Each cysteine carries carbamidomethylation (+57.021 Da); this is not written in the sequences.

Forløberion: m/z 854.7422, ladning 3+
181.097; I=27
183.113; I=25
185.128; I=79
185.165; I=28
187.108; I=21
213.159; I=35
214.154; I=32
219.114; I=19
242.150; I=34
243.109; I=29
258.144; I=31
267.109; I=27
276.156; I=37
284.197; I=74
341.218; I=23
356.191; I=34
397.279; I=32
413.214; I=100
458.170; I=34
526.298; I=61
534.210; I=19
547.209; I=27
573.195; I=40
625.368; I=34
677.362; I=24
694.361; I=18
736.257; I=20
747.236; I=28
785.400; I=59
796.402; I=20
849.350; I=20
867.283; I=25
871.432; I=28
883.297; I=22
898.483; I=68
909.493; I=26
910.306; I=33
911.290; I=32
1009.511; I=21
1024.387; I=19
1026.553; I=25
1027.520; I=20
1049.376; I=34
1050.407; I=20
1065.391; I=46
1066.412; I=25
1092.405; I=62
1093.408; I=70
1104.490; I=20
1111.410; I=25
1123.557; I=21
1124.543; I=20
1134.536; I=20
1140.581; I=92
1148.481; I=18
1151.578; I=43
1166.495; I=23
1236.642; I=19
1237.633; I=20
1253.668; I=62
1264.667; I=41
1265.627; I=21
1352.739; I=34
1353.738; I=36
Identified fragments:
- 181.10: b2-64
- 258.14: y2-18
- 276.16: y2
- 356.19: int(LNQ)
- 413.21: y3
- 458.17: int(PCAE)
- 526.30: y4
- 573.20: int(PCAED)
- 625.37: y5
- 736.26: int(PCAEDY)
- 785.40: y6
- 883.30: b7
- 898.48: y7
- 1009.51: y8-17
- 1093.41: b9-18
- 1111.41: b9
- 1123.56: y9-17
- 1140.58: y9
- 1236.64: y10-17
- 1253.67: y10
- 1352.74: y11
- 1353.74: y11 iso1
Candidate peptides:
#1 M(ox)PCAEDYLS(fo)VVLNQLCVLHEK (0.60)
#2 (fo)-M(ox)PCAEDYLSVVLNQLCVLHEK (0.15)
Localization is not certain.

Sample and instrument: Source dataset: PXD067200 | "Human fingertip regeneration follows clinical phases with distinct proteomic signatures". Sample source (organism): Homo sapiens. Experimental condition: material: wound fluid; clinical group: fingertip amputation wound; treatment: silicone finger cap. Proteolysis was carried out with trypsin. Spectrometer: Q Exactive HF.